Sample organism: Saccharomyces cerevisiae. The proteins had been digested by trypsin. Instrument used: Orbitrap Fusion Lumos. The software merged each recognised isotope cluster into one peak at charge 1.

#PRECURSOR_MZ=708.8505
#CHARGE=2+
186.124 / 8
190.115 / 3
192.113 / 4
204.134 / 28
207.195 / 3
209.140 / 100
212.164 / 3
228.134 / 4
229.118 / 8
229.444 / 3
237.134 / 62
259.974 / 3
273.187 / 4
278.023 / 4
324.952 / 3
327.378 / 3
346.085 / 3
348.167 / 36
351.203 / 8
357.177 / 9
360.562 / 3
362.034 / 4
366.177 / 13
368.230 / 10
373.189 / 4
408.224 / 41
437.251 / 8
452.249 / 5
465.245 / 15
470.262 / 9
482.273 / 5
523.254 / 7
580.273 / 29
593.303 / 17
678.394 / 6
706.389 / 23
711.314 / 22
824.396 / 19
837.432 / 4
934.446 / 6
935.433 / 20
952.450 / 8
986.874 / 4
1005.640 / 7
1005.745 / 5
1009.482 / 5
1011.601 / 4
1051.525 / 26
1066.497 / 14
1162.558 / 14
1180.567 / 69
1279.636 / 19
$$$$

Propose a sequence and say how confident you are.
HVEVQLMGDGFGK (99%)

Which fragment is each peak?
209.140 a2, 1180.567 y11, 237.134 b2, 408.224 y4, 348.167 b3-18, 580.273 y6, 204.134 y2, 1051.525 y10, 706.389 b6, 711.314 y7, 935.433 y9-17, 1279.636 y12, 824.396 y8, 593.303 b5, 465.245 b4, 1162.558 y11-18, 1066.497 b10, 366.177 b3, 357.177 int(EVQ), 470.262 int(EVQL), 351.203 y3, 186.124 y2-18, 952.450 y9, 437.251 a4, 229.118 int(VE), 523.254 y5, 678.394 a6, 934.446 y9-18, 1009.482 b9, 373.189 int(QLM), 228.134 int(VQ), 837.432 b7

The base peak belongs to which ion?
For m/z 209.140, the assignment is a2: the first 2 residues (HV), charge 1+, minus CO.

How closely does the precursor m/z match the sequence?
Referenced to the computed m/z of 708.8506, the error is -0.2 ppm.

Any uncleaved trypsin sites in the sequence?
None were missed.

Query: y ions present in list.
y2, y3, y4, y5, y6, y7, y8, y9, y10, y11 and y12.